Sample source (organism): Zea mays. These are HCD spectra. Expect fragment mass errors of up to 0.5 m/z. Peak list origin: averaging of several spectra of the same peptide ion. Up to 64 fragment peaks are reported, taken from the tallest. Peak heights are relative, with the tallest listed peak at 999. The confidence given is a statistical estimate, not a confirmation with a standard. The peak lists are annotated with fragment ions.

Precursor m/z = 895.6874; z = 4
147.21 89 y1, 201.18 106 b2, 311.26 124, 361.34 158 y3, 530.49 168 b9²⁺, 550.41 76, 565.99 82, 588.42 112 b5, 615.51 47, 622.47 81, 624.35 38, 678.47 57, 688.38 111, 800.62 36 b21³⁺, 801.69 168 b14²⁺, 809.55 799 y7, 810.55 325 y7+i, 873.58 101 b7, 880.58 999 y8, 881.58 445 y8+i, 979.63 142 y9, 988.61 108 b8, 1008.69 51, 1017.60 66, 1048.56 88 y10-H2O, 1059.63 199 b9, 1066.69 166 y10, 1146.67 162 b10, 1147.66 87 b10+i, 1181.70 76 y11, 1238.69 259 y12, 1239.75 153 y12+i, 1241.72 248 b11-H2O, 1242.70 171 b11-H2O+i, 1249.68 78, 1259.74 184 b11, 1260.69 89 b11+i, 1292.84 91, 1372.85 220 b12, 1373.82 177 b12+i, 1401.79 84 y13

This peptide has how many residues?
The peptide is 32 residues long.

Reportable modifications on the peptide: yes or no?
Modifications to report: none.

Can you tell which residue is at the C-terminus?
That is lysine (K).

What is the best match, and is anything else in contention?
TVLHHVWDASIIQTAEDDFYGDSVAGYIDTLK
Assignment confidence: 99%
Competing matches: -

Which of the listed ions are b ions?
b2, b5, b7, b8, b9, b10, b11, b12, b14 and b21.

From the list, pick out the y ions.
y1, y3, y7, y8, y9, y10, y11, y12 and y13.